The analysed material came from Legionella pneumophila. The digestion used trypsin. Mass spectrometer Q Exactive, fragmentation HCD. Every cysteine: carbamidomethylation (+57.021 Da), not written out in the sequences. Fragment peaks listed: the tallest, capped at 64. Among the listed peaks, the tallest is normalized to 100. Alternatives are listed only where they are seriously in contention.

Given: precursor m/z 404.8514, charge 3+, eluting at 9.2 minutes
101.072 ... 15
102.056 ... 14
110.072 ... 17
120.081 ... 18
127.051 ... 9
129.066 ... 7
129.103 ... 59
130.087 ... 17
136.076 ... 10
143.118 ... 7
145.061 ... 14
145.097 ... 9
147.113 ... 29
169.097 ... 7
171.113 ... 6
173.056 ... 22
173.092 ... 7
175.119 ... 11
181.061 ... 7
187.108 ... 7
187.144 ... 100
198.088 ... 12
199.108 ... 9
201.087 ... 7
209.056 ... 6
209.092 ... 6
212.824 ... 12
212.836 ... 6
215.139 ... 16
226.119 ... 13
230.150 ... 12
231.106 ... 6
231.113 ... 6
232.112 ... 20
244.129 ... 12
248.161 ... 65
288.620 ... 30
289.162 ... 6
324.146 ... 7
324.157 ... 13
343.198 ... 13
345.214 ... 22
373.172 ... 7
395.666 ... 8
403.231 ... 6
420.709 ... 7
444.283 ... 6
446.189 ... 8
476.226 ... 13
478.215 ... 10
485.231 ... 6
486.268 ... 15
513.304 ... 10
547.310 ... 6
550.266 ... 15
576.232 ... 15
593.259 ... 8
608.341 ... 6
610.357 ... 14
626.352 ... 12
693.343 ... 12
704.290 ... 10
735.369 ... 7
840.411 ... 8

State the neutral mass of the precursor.
1211.532 Da, obtained as 3 × (m/z − 1.00728).

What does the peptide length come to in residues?
It has 11 residues.

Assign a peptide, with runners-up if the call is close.
- DGAEFSKDDTK (0.99)

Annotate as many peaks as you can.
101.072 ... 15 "none"
102.056 ... 14 "imm. E"
110.072 ... 17 "none"
120.081 ... 18 "imm. F"
127.051 ... 9 "none"
129.066 ... 7 "none"
129.103 ... 59 "y1-H2O"
130.087 ... 17 "y1-NH3"
136.076 ... 10 "none"
143.118 ... 7 "none"
145.061 ... 14 "a2"
145.097 ... 9 "none"
147.113 ... 29 "y1"
169.097 ... 7 "none"
171.113 ... 6 "none"
173.056 ... 22 "b2"
173.092 ... 7 "y3-H2O++"
175.119 ... 11 "none"
181.061 ... 7 "none"
187.108 ... 7 "none"
187.144 ... 100 "none"
198.088 ... 12 "none"
199.108 ... 9 "none"
201.087 ... 7 "none"
209.056 ... 6 "none"
209.092 ... 6 "none"
212.824 ... 12 "none"
212.836 ... 6 "none"
215.139 ... 16 "none"
226.119 ... 13 "none"
230.150 ... 12 "y2-H2O"
231.106 ... 6 "none"
231.113 ... 6 "none"
232.112 ... 20 "none"
244.129 ... 12 "none"
248.161 ... 65 "y2"
288.620 ... 30 "none"
289.162 ... 6 "none"
324.146 ... 7 "none"
324.157 ... 13 "none"
343.198 ... 13 "none"
345.214 ... 22 "none"
373.172 ... 7 "none"
395.666 ... 8 "none"
403.231 ... 6 "none"
420.709 ... 7 "y7++"
444.283 ... 6 "none"
446.189 ... 8 "internal SKDD"
476.226 ... 13 "y8-H2O++"
478.215 ... 10 "y4"
485.231 ... 6 "y8++"
486.268 ... 15 "none"
513.304 ... 10 "none"
547.310 ... 6 "none"
550.266 ... 15 "none"
576.232 ... 15 "none"
593.259 ... 8 "none"
608.341 ... 6 "none"
610.357 ... 14 "none"
626.352 ... 12 "none"
693.343 ... 12 "y6"
704.290 ... 10 "none"
735.369 ... 7 "none"
840.411 ... 8 "y7"

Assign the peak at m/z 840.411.
The peak at m/z 840.411 belongs to y7, i.e. the last 7 residues (FSKDDTK), charge 1+.

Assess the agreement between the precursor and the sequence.
Calculated m/z 404.8508 implies an error of +1.4 ppm.